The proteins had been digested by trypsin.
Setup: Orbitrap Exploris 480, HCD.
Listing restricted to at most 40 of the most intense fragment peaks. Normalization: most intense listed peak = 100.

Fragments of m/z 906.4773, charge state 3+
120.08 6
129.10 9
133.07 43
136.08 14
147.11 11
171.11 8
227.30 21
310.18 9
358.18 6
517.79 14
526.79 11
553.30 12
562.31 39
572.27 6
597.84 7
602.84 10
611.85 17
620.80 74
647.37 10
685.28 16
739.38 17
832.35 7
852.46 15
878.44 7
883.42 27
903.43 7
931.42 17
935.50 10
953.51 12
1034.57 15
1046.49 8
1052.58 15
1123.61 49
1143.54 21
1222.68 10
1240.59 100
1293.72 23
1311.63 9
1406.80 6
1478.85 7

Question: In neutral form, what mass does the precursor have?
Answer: 2716.410 Da, obtained as 3 × (m/z − 1.00728).

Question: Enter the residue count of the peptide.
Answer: 25 amino acid residues.

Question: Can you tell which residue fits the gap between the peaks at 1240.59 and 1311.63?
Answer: A residue mass of 71.04, that of alanine (A), matches the observed gap of 71.04.

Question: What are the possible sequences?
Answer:
* SSNITHVLTVAVALAPPYPDDFVYK (prob. 0.99)

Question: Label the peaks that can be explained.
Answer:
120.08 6 Imm-F
129.10 9 y1-H2O
133.07 43 ?
136.08 14 Imm-Y
147.11 11 y1
171.11 8 VA internal
227.30 21 ?
310.18 9 y2
358.18 6 PPY internal
517.79 14 b10-H2O++
526.79 11 b10++
553.30 12 b11-H2O++
562.31 39 b11++
572.27 6 y9++
597.84 7 ?
602.84 10 b12-H2O++
611.85 17 b12++
620.80 74 y10++
647.37 10 b13++
685.28 16 PPYPDD internal
739.38 17 b7
832.35 7 ?
852.46 15 b8
878.44 7 ?
883.42 27 y7
903.43 7 ?
931.42 17 ?
935.50 10 b9-H2O
953.51 12 b9
1034.57 15 b10-H2O
1046.49 8 y8
1052.58 15 b10
1123.61 49 b11
1143.54 21 y9
1222.68 10 b12
1240.59 100 y10
1293.72 23 b13
1311.63 9 y11
1406.80 6 b14
1478.85 7 ?

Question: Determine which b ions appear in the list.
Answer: b7, b8, b9, b10, b11, b12, b13 and b14.

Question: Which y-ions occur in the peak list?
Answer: y1, y2, y7, y8, y9, y10 and y11.